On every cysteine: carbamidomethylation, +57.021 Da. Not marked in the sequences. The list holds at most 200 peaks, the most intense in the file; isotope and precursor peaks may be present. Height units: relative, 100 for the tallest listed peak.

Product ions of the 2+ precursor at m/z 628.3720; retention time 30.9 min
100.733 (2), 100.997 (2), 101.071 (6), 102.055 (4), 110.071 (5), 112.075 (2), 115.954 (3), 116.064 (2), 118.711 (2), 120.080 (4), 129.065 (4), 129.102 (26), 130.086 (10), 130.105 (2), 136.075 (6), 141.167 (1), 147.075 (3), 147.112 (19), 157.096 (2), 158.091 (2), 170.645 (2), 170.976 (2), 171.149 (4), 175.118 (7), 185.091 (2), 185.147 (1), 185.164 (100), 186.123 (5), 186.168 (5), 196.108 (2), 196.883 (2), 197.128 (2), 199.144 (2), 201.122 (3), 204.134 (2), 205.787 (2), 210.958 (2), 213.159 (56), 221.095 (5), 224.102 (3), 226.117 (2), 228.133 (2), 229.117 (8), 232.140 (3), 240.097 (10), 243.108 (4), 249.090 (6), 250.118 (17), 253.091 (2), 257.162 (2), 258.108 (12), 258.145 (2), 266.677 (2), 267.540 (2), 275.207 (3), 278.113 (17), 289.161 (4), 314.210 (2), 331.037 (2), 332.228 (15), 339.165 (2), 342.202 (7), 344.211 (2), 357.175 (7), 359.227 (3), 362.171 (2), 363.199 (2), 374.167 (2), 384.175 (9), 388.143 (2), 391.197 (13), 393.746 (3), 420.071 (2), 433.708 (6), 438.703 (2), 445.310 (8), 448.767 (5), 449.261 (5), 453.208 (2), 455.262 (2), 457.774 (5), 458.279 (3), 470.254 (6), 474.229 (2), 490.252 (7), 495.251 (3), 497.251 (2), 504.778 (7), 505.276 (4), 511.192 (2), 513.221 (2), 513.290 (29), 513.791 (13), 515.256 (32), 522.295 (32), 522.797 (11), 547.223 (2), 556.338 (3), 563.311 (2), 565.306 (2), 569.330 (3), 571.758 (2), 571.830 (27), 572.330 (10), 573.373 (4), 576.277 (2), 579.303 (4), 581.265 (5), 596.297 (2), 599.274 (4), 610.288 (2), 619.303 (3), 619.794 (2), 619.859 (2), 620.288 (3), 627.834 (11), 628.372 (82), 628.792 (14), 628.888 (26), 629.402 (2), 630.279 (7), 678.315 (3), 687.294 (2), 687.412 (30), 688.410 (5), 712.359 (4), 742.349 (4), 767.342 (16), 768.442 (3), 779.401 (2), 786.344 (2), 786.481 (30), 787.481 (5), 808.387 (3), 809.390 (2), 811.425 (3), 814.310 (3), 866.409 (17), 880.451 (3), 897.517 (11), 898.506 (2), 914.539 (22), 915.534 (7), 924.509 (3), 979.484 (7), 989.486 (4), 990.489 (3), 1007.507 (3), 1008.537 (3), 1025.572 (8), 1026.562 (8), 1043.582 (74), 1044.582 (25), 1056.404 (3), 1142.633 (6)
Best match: IVEQVNQIGKK (99%)
Formula: C55H98N16O17; From protein: GRAM domain-containing protein (AXG93_392s1190, A0A176WSL9); Organism: Marchantia polymorpha; Order not fixed by the main ion series: none
Ions assigned:
* 101.071 = Imm-Q
* 102.055 = Imm-E
* 129.102 = y1-H2O
* 130.086 = y1-NH3
* 130.105 = y1-H2O M+1
* 147.112 = y1
* 185.164 = a2
* 186.123 = internal GK
* 186.168 = a2 M+1
* 201.122 = internal VE-CO
* 213.159 = b2
* 228.133 = internal QV
* 229.117 = internal VE
* 240.097 = internal EQ-H2O
* 243.108 = internal NQ
* 258.108 = internal EQ
* 275.207 = y2
* 314.210 = a3
* 332.228 = y3
* 339.165 = internal VEQ-H2O
* 342.202 = b3
* 344.211 = y6(2+)
* 357.175 = internal VEQ
* 393.746 = y7(2+)
* 445.310 = y4
* 449.261 = y8-NH3(2+)
* 455.262 = internal VNQI
* 457.774 = y8(2+)
* 458.279 = y8(2+) M+1
* 470.254 = b4
* 513.290 = y9-H2O(2+)
* 513.791 = y9-H2O(2+) M+1
* 522.295 = y9(2+)
* 522.797 = y9(2+) M+1
* 556.338 = y5-NH3
* 563.311 = y10-NH3(2+)
* 569.330 = b5
* 571.830 = y10(2+)
* 572.330 = y10(2+) M+1
* 573.373 = y5
* 619.859 = p-NH3(2+)
* 628.372 = p(2+)
* 687.412 = y6
* 688.410 = y6 M+1
* 786.481 = y7
* 787.481 = y7 M+1
* 811.425 = b7
* 897.517 = y8-NH3
* 914.539 = y8
* 915.534 = y8 M+1
* 924.509 = b8
* 1025.572 = y9-H2O
* 1026.562 = y9-NH3
* 1043.582 = y9
* 1044.582 = y9 M+1
Likely co-fragmented peptide: NYIVHDPENR [z=2] - y1 175.118, b2 278.113, y2 289.161, b3 391.197, y4 515.256, y5 630.279, b6 742.349, y6 767.342, y7 866.409

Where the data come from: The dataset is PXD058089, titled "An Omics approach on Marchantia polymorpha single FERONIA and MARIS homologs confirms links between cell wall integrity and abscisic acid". The biological material was derived from Marchantia polymorpha. The sample: run type: fraction series; material: thallus with rhizoids; pooled conditions: Tak-1, Tak-2, Mpfer-1, Mpmri-1; extract: strong cation exchange fractionation; fraction: SCX fraction 7. For digestion, trypsin was used. Spectra from Q Exactive Plus, fragmentation method HCD.